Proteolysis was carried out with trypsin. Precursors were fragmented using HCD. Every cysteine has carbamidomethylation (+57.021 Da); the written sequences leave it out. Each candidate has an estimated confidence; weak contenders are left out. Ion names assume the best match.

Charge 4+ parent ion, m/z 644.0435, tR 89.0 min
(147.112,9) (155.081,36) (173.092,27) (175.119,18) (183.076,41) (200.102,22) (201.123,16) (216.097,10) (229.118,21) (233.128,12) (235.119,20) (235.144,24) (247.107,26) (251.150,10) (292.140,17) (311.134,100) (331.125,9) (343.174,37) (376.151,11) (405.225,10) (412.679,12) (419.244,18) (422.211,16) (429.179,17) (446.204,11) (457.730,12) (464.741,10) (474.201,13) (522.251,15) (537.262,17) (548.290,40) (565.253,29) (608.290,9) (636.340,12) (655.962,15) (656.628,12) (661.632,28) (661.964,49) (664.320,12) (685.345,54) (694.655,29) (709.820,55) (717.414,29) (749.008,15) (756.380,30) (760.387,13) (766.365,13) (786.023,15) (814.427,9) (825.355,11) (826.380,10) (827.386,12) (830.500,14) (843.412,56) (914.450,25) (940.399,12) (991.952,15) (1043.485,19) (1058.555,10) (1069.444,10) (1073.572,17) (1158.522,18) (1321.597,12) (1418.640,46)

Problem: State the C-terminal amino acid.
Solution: Arginine (R)

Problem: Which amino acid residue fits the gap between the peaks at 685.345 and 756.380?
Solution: The gap comes to 71.035. The residue that fits is alanine (A), residue mass 71.037.

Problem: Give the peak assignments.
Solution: y1 at 175.119, y3 at 419.244, y4 at 548.290, y5 at 685.345, y5^2 at 343.174, y5^3 at 229.118, y6 at 756.380, y7 at 843.412, y7^2 at 422.211, y8 at 914.450, y8^2 at 457.730, y9 at 1043.485, y9^2 at 522.251, y10 at 1158.522, y11 at 1321.597, y12 at 1418.640, y12^2 at 709.820, y13^2 at 766.365, y16^3 at 608.290, y17^2 at 991.952, y17^3 at 661.632, y18^3 at 694.655, y19^3 at 749.008, y7-17 at 826.380, b2-18 at 183.076, b3-18 at 311.134, b4-18 at 474.201, b19-17^2 at 1069.444, a2 at 173.092, int(GP) at 155.081, int(AQ) at 200.102, int(PH) at 235.119, int(HL) at 251.150, int(GPH) at 292.140, int(PYD) at 376.151, int(GPHL) at 405.225, y17^3 M+1 at 661.964

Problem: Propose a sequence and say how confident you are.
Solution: EAQYVCGPHLPYDEASAHEMIR
Confidence in the match: confident, 99%

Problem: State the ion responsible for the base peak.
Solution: The peak at m/z 311.134 is b3-18: the first 3 residues (EAQ), charge 1+ after loss of water.

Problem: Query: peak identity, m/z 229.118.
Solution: m/z 229.118 is y5^3: the last 5 residues (HEMIR), charge 3+.

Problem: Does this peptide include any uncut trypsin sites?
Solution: Zero.